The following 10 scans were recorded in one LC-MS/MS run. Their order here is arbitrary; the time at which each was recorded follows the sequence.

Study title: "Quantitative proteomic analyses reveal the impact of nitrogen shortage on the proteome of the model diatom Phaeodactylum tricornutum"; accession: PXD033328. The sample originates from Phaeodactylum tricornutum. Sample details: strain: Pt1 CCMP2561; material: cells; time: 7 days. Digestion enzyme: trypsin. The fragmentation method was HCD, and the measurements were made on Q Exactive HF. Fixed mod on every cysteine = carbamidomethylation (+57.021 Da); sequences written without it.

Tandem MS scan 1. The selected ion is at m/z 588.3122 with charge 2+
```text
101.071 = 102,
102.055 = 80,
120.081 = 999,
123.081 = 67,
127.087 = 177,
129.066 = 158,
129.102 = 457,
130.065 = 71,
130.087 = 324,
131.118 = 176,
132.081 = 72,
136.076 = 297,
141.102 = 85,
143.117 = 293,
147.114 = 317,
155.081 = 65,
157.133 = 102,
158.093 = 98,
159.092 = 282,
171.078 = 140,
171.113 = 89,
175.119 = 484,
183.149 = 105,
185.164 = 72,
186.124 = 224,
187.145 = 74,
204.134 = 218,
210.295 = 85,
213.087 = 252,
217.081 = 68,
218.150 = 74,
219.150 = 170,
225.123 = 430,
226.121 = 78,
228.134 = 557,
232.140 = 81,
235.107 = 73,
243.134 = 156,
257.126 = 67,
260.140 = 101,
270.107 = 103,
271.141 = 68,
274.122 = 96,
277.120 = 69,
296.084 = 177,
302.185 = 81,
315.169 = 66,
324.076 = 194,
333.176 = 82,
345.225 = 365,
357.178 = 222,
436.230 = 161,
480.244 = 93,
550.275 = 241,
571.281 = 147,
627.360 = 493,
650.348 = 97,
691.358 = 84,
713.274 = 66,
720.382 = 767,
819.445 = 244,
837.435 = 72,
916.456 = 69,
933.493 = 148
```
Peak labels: y1 +R = 175.119, y2 +G = 232.140, y4 +GF = 436.230, y5 +N = 550.275, y7 +GI = 720.382, y8 +V = 819.445, y9 +N = 933.493, b2 +(ac)-SI = 243.134, b3 +N = 357.178, y1-NH3 = 158.093, y9-NH3 = 916.456, b2-H2O = 225.123, a1 = 102.055, NVG internal = 271.141, Imm-F = 120.081
Possible peptides:
1) (ac)-SINVGINGFGR - 99%
tR = 74.6 min

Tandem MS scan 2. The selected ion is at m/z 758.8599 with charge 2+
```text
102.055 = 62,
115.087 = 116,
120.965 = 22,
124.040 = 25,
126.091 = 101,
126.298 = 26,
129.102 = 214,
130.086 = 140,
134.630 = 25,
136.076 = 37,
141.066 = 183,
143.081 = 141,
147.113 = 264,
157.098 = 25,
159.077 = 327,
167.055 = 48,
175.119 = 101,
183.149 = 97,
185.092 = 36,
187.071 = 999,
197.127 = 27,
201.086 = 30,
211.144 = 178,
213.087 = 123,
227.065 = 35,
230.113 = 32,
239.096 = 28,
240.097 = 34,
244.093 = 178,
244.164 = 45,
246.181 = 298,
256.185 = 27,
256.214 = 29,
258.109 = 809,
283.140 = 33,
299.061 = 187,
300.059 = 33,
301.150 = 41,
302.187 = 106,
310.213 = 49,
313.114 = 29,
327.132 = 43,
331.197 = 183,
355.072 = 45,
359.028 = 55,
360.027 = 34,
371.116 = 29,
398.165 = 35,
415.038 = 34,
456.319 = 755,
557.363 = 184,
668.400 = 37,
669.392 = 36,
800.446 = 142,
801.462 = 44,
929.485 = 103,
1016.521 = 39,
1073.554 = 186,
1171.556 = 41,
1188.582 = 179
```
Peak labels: y1 +K = 147.113, y2 +V = 246.181, y4 +PI = 456.319, y5 +T = 557.363, y7 +DQ = 800.446, y8 +E = 929.485, y9 +S = 1016.521, y10 +G = 1073.554, y11 +D = 1188.582, b2 +GE = 187.071, b3 +A = 258.109, y1-H2O = 129.102, y1-NH3 = 130.086, y6-NH3 = 668.400, y11-NH3 = 1171.556, b3-H2O = 240.097, a2 = 159.077, a3 = 230.113, AA-CO internal = 115.087, AA internal = 143.081, PI-CO internal = 183.149, EA internal = 201.086, PI internal = 211.144, DQ internal = 244.093, PIV internal = 310.213, Imm-E = 102.055
Possible peptides:
1) GEAADGSEDQTPIVK - 99%
tR = 18.3 min

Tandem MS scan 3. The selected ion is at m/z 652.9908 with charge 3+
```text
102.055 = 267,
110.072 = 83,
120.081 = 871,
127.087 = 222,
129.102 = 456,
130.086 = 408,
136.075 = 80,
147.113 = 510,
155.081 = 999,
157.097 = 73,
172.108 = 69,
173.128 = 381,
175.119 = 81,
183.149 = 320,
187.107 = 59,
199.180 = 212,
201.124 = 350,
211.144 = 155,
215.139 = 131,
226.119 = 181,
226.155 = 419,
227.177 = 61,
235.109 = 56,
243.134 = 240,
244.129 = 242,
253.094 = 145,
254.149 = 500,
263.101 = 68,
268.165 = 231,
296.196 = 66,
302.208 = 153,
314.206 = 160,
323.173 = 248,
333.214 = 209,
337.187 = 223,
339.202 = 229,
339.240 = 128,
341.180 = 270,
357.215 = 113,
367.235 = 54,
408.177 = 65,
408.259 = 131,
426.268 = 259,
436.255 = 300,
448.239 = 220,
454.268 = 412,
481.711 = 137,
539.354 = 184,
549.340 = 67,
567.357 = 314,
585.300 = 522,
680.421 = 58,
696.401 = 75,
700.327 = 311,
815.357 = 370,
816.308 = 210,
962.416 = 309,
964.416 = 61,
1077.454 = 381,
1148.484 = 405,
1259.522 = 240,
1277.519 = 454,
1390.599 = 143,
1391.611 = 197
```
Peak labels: y1 +K = 147.113, y3 +SV = 333.214, y4 +D = 448.239, y5 +H = 585.300, y6 +D = 700.327, y7 +D = 815.357, y7++ = 408.177, y8 +F = 962.416, y8++ = 481.711, y9 +D = 1077.454, y10 +A = 1148.484, y11 +E = 1277.519, y12 +I = 1390.599, b2 +LP = 211.144, b3 +G = 268.165, b4 +V = 367.235, b5 +S = 454.268, b6 +L = 567.357, b7 +I = 680.421, y1-H2O = 129.102, y1-NH3 = 130.086, y11-H2O = 1259.522, b5-H2O = 436.255, b6-H2O = 549.340, a2 = 183.149, a4 = 339.240, a5 = 426.268, a6 = 539.354, PG-CO internal = 127.087, PG internal = 155.081, GV internal = 157.097, SL-CO internal = 173.128, VS internal = 187.107, LI-CO internal = 199.180, SL internal = 201.124, IE-CO internal = 215.139, GVS-H2O internal = 226.119, LI internal = 227.177, DF-CO internal = 235.109, IE internal = 243.134, GVS internal = 244.129, DH internal = 253.094, PGV internal = 254.149, DF internal = 263.101, SLI-H2O internal = 296.196, SLI internal = 314.206, PGVS internal = 341.180, GVSL internal = 357.215, Imm-E = 102.055, Imm-H = 110.072, Imm-F = 120.081, y12 iso1 = 1391.611
Possible peptides:
1) LPGVSLIEADFDDHDSVK - 99%
tR = 85.7 min

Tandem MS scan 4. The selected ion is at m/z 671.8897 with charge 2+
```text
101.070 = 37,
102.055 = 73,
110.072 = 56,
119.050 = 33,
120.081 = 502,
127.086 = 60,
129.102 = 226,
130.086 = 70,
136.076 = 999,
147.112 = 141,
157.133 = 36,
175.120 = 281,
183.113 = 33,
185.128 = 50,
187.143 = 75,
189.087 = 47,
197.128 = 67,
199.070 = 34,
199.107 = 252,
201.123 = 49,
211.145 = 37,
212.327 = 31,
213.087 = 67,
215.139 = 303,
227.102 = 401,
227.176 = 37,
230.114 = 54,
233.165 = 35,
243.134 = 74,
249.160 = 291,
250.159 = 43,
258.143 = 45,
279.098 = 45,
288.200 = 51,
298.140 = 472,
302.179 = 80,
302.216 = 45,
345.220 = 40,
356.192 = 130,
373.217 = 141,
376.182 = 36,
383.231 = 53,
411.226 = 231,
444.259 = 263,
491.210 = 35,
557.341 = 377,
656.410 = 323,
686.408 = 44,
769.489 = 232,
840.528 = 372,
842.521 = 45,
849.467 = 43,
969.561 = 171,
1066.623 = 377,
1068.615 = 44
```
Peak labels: y1 +R = 175.120, y3 +PT = 373.217, y4 +A = 444.259, y5 +L = 557.341, y6 +V = 656.410, y7 +L = 769.489, y8 +A = 840.528, y9 +E = 969.561, y10 +P = 1066.623, b3-H2O = 356.192, a2 = 249.160, AL-CO internal = 157.133, AL internal = 185.128, PT internal = 199.107, PE internal = 227.102, PEA internal = 298.140, LAPT internal = 383.231, PEAL internal = 411.226, Imm-E = 102.055, Imm-Y = 136.076
Possible peptides:
1) IYPEALVLAPTR - 99%
tR = 73.2 min

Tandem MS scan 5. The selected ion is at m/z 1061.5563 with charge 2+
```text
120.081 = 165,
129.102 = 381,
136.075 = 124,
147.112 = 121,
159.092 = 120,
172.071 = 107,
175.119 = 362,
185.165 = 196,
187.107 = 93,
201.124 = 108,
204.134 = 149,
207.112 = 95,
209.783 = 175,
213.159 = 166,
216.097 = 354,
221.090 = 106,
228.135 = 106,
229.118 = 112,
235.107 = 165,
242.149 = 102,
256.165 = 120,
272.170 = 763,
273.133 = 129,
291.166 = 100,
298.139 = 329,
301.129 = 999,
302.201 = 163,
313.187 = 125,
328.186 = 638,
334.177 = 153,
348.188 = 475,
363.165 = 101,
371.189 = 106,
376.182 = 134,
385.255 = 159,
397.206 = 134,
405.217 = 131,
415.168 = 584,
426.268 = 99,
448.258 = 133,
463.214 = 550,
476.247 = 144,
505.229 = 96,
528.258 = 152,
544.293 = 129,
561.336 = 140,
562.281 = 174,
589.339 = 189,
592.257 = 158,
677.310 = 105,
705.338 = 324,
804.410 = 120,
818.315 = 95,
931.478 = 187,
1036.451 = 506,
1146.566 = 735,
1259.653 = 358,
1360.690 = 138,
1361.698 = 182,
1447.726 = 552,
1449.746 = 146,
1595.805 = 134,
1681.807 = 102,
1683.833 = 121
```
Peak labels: y1 +R = 175.119, y2 +P = 272.170, y3 +I = 385.255, y8 = 931.478, y10 +SQ = 1146.566, y11 +L = 1259.653, y12 +T = 1360.690, y13 +S = 1447.726, y15 +SF = 1681.807, b2 +VL = 213.159, b3 +D = 328.186, b13-H2O = 1361.698, a2 = 185.165, LSF internal = 348.188, DLSF internal = 463.214, Imm-F = 120.081
Possible peptides:
1) VLDLSFSTLSQSTQTEIPR - 99%
tR = 92.1 min

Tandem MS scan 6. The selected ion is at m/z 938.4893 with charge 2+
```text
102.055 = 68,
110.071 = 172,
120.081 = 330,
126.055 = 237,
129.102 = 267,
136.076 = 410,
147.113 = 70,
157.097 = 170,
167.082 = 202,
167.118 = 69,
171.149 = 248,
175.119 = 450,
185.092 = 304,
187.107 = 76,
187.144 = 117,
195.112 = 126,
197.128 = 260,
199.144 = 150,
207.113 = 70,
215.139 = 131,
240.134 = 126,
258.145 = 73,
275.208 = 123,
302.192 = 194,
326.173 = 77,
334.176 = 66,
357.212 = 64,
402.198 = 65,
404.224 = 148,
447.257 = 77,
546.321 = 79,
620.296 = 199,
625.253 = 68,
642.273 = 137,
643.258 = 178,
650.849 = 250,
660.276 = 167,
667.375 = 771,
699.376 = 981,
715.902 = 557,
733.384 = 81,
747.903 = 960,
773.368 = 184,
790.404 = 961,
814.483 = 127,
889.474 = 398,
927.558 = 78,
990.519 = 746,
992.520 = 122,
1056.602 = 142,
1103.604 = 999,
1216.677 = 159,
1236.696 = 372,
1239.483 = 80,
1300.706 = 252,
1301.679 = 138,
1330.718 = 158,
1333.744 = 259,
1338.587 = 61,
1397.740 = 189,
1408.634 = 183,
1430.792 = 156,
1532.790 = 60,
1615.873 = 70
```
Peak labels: y1 +R = 175.119, y3 +QT = 404.224, y5 +SE = 620.296, y6 +L = 733.384, y7 +G = 790.404, y8 +V = 889.474, y9 +T = 990.519, y10 +L = 1103.604, y14 = 1532.790, b2 +IT = 215.139, b7 = 773.368, b2-H2O = 197.128, b3-H2O = 326.173, b6-H2O = 642.273, b6-NH3 = 643.258, a2 = 187.144, TVG-H2O internal = 240.134, TVG internal = 258.145, VGLS internal = 357.212, Imm-E = 102.055
Possible peptides:
1) ITESDNILTVGLSEQTR - 99%
tR = 70.6 min

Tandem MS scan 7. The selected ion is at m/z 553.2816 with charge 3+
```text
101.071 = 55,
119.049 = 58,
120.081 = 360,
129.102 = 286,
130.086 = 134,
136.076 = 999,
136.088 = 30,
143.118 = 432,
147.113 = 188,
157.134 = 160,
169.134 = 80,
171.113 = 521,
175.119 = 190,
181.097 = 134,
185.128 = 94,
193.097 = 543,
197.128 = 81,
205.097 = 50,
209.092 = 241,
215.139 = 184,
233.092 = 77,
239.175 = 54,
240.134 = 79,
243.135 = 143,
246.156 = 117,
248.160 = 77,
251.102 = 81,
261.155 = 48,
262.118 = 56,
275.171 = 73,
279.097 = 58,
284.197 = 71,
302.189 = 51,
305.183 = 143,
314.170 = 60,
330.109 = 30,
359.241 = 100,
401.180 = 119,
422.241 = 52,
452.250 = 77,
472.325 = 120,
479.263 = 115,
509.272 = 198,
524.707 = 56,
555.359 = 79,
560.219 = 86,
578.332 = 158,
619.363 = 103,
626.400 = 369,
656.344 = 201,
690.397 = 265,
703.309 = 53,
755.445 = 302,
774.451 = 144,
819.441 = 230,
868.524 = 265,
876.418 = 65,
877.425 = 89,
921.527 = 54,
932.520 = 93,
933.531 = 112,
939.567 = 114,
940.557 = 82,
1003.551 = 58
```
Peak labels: y1 +K = 147.113, y3 +GA = 275.171, y4 +F = 422.241, y5 +G = 479.263, y5++ = 240.134, y6 +V = 578.332, y8 +PV = 774.451, y9 +F = 921.527, b2 +YD = 279.097, y1-H2O = 129.102, y1-NH3 = 130.086, a2 = 251.102, GFG internal = 262.118, Imm-Q = 101.071, Imm-F = 120.081, Imm-Y = 136.076
Possible peptides:
1) YDSDQKFPVVGFGAK - 99%
Likely also present: VALEAM(ox)ILAR, charge 2, m/z 551.82; its peaks: b2 = 171.113, y1 = 175.119, y2 = 246.156, b3 = 284.197, y3 = 359.241, y4 = 472.325, y5 = 619.363, y6 = 690.397, y7 = 819.441, y8 = 932.520
tR = 55.0 min

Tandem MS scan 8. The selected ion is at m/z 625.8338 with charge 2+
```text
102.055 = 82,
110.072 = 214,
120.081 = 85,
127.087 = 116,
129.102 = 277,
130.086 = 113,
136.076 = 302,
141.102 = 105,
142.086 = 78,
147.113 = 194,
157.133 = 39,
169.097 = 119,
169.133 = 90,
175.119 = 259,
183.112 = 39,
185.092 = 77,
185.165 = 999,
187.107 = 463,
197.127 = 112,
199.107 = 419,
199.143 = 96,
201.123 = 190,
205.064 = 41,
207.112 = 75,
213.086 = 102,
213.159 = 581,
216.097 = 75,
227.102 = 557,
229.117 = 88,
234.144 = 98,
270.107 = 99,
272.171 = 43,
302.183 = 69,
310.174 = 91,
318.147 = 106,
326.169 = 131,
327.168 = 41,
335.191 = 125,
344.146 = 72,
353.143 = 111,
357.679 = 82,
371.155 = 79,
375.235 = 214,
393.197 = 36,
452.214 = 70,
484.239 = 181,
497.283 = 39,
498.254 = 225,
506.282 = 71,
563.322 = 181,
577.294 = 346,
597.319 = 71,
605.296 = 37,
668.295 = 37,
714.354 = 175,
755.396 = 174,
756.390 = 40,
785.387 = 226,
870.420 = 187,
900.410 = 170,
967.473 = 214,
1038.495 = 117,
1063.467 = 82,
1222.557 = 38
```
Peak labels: y1 +K = 147.113, y2 +S = 234.144, y3 +T = 335.191, y4 +Y = 498.254, y5 +V = 597.319, y7 +GT = 755.396, y8 +D = 870.420, y9 +P = 967.473, y9++ = 484.239, b2 +VI = 213.159, y1-H2O = 129.102, y1-NH3 = 130.086, a2 = 185.165, PDG internal = 270.107, PDGT internal = 371.155, Imm-Y = 136.076
Possible peptides:
1) VIAPDGTVYTSK - 99%
Likely also present: DVPEVNGTYDAHSDTVR, charge 3, m/z 625.62; its peaks: y1 = 175.119, y3 = 375.235, y5 = 577.294, y6 = 714.354, y7 = 785.387, y8 = 900.410
tR = 26.3 min

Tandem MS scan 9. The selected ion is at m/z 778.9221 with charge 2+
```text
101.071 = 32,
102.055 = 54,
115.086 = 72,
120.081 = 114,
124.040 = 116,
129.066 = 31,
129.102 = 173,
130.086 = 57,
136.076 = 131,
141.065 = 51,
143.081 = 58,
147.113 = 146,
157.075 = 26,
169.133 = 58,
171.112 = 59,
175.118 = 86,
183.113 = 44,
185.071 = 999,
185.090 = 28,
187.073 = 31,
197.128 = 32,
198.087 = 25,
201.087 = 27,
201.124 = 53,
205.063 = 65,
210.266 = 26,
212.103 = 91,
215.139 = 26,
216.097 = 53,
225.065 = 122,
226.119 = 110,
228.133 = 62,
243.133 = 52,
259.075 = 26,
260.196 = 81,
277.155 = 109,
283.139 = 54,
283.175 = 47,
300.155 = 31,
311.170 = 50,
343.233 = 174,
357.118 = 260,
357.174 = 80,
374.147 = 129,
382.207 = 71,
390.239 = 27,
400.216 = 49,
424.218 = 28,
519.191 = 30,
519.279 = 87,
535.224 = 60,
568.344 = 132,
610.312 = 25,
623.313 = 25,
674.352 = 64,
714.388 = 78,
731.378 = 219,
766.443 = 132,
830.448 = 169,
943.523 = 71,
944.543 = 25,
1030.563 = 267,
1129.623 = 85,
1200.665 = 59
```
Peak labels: y1 +R = 175.118, y7 = 674.352, y8 +G = 731.378, y9 +V = 830.448, y10 +L = 943.523, y11 +S = 1030.563, y12 +V = 1129.623, y13 +A = 1200.665, b2 +AG = 129.066, b3 +V = 228.133, b4 +E = 357.174, a2 = 101.071, VEA internal = 300.155, Imm-E = 102.055
Possible peptides:
1) AGVEAVSLVGGAQVGSR - 99%
tR = 50.9 min

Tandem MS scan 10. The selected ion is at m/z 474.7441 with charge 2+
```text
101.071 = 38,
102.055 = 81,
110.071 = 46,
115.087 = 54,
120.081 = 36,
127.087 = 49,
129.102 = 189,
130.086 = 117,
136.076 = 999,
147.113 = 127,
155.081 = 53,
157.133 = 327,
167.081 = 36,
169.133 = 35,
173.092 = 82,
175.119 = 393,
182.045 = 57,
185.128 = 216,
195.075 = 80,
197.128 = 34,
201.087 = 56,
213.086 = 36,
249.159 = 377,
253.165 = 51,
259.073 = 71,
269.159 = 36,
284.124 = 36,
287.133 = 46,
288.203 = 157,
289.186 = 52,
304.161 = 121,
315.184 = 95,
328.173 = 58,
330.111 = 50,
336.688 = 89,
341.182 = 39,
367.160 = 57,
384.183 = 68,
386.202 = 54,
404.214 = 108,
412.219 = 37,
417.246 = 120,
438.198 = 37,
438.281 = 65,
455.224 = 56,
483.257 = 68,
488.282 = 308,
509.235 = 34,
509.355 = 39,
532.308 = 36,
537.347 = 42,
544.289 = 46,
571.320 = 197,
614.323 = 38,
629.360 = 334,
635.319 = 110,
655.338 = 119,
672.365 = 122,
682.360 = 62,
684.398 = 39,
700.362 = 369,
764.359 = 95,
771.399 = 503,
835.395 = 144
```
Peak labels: y1 +R = 175.119, y2 +E = 304.161, y3 +L = 417.246, y4 +A = 488.282, y5 +M(ox) = 635.319, y6 +E = 764.359, y7 +A = 835.395, b2 +IA = 185.128, y2-NH3 = 287.133, y5-CH4SO = 571.320, y6-CH4SO = 700.362, y7-CH4SO = 771.399, a2 = 157.133, Imm-E = 102.055
Possible peptides:
1) IAEM(ox)ALER - 99%
tR = 16.7 min